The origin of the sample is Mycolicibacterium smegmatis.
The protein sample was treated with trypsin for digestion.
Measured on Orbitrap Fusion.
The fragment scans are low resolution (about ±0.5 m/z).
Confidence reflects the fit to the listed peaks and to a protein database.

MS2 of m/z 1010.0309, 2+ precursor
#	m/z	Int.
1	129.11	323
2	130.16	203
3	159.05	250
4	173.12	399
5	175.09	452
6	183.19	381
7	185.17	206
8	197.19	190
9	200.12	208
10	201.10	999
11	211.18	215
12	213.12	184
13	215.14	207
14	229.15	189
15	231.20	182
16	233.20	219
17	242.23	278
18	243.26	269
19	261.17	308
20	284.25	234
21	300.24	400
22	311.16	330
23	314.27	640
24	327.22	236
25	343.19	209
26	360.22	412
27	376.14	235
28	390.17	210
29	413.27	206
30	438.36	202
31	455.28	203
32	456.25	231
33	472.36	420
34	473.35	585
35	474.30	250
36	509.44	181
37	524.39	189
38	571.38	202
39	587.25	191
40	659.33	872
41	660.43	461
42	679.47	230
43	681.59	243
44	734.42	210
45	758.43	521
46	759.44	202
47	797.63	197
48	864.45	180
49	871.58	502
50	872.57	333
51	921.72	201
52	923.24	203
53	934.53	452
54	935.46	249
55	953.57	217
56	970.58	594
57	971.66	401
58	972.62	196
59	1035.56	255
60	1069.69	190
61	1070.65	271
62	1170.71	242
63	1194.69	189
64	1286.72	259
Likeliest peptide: AELFDGTDTVVLVWLGQR
Conf.: 0.99
Alternatives: none
Modified residues: none; Calculated monoisotopic mass: 2018.0473 Da; Precursor error: -0.0 ppm; Cleavages seen: 12 of 17; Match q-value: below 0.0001; Protein's organism: Mycolicibacterium smegmatis; Observed mass: 2018.047 Da
Explained peaks: y1 = 175.09, y3 = 360.22, y4 = 473.35, y5 = 659.33, y6 = 758.43, y7 = 871.58, y8 = 970.58, y9 = 1069.69, y10 = 1170.71, b2 = 201.10, b3 = 314.27, b7 = 734.42, y3-NH3 = 343.19, y4-H2O = 455.28, y4-NH3 = 456.25, y8-NH3 = 953.57, a2 = 173.12, Imm-W = 159.05, y4 isotope = 474.30, y5 isotope = 660.43, y6 isotope = 759.44, y7 isotope = 872.57, y8 isotope = 971.66